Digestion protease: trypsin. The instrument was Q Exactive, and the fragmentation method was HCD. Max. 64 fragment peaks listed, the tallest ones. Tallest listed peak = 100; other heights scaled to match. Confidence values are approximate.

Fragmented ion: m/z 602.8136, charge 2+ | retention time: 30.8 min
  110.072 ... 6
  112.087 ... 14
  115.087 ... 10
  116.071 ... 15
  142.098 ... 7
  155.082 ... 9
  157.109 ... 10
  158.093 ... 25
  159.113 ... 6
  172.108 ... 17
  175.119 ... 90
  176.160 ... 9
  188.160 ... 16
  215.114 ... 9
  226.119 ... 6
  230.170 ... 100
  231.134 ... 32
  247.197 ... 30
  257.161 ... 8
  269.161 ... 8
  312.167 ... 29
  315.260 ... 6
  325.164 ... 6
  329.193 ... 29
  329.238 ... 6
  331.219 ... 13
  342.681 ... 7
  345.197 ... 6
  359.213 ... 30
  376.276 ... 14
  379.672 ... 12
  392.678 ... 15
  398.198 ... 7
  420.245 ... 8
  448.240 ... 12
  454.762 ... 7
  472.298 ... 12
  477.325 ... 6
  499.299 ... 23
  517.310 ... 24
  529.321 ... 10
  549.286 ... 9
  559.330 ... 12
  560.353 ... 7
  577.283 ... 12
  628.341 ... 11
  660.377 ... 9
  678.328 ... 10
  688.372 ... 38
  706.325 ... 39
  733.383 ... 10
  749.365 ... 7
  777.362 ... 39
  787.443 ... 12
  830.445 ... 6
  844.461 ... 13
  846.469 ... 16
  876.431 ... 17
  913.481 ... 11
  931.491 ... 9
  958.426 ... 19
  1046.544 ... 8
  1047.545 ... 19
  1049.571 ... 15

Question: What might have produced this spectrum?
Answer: [+229.1629]-W[+31.9898]EEAVPGR
Confidence: 0.90

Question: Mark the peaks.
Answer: 112.087 Imm-R-NH3, 157.109 y1-H2O, 158.093 y1-NH3, 175.119 y1, 215.114 y2-NH3, 230.170 cleaved tag, 312.167 y3-NH3, 329.193 y3, 420.245 a1, 448.240 b1, 499.299 y5, 549.286 a2, 577.283 b2, 628.341 y6, 678.328 a3, 706.325 b3, 749.365 a4, 777.362 b4, 876.431 b5